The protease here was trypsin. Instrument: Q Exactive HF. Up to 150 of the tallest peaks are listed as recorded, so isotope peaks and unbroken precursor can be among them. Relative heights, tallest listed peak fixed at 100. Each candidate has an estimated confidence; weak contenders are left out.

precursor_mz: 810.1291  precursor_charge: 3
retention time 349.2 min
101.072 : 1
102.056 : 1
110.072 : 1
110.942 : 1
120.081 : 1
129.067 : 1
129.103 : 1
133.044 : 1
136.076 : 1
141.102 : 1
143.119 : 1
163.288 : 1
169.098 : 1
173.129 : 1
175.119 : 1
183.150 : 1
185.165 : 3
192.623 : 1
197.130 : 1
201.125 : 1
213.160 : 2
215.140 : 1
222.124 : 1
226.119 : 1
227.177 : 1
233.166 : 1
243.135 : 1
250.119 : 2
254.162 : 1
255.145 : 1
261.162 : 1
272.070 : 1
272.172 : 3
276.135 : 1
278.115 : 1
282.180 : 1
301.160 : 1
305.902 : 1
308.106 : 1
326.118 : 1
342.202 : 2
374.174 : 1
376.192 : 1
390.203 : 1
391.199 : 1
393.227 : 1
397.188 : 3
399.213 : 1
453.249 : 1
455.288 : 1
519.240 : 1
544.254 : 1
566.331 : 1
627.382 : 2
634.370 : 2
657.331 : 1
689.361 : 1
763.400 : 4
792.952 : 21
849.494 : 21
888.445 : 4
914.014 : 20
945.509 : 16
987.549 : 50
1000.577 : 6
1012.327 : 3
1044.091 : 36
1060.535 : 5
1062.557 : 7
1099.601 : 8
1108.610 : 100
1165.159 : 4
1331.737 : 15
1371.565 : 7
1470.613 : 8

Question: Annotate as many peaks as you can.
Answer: 175.119: y1 | 272.172: y2 | 627.382: y5 | 1000.577: y8 | 1331.737: y11 | 792.952: y13++ | 849.494: y14++ | 914.014: y15++ | 987.549: y16++ | 1044.091: y17++ | 1108.610: y18++ | 1165.159: y19++ | 213.160: b2 | 342.202: b3 | 455.288: b4 | 254.162: y2-H2O | 255.145: y2-NH3 | 1099.601: y18-H2O++ | 185.165: a2 | 215.140: int IE-CO | 227.177: int II | 233.166: int LF-CO | 243.135: int IE | 261.162: int LF | 390.203: int ELF | 102.056: immonium E | 120.081: immonium F | 136.076: immonium Y

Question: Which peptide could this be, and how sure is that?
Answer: VIELFEIPRPSFPYIILEPR 0.99